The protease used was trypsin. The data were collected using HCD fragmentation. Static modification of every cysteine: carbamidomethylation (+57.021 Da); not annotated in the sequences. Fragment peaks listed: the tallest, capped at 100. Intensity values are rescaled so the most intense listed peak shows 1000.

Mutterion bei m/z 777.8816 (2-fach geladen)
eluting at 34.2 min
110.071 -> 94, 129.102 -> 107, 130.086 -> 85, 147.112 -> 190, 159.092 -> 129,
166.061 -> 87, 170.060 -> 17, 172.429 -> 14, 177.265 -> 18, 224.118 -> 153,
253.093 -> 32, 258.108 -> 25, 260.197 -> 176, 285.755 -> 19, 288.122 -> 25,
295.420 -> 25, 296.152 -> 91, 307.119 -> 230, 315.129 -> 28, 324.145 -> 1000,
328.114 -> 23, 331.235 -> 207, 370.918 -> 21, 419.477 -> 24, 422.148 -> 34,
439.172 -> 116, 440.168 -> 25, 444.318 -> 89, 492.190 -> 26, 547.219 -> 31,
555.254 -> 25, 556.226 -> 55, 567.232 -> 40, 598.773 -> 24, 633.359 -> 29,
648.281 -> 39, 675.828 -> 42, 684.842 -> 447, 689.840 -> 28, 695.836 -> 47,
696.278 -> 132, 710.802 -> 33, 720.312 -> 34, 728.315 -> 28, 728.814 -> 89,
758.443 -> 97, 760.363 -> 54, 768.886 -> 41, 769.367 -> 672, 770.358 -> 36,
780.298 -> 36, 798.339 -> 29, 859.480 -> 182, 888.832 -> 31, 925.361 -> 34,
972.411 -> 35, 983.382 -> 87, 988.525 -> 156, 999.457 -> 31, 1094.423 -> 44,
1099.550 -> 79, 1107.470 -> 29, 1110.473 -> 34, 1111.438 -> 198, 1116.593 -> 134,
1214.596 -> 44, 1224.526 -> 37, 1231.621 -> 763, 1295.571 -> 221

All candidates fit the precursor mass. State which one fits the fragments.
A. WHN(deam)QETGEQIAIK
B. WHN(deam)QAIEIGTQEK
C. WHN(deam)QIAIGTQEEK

Answer A: WHN(deam)QETGEQIAIK.

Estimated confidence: 99%
Annotation: 110.07 immonium H, 129.10 y1-H2O, 130.09 y1-NH3, 147.11 y1, 159.09 immonium W, 253.09 int HN(deam), 258.11 int QE, 260.20 y2, 296.15 a2, 315.13 int GEQ, 324.15 b2, 331.24 y3, 422.15 b3-NH3, 439.17 b3, 444.32 y4, 492.19 b8(2+), 547.22 b9-H2O(2+), 556.23 b9(2+), 567.23 b4, 648.28 b11(2+), 675.83 y12-H2O(2+), 684.84 y12(2+), 696.28 b5, 758.44 y7, 768.89 precursor-H2O(2+), 769.37 precursor-NH3(2+), 780.30 b6-NH3, 859.48 y8, 983.38 b8, 988.53 y9, 1094.42 b9-NH3, 1099.55 y10-NH3, 1111.44 b9, 1116.59 y10, 1214.60 y11-NH3, 1224.53 b10, 1231.62 y11, 1295.57 b11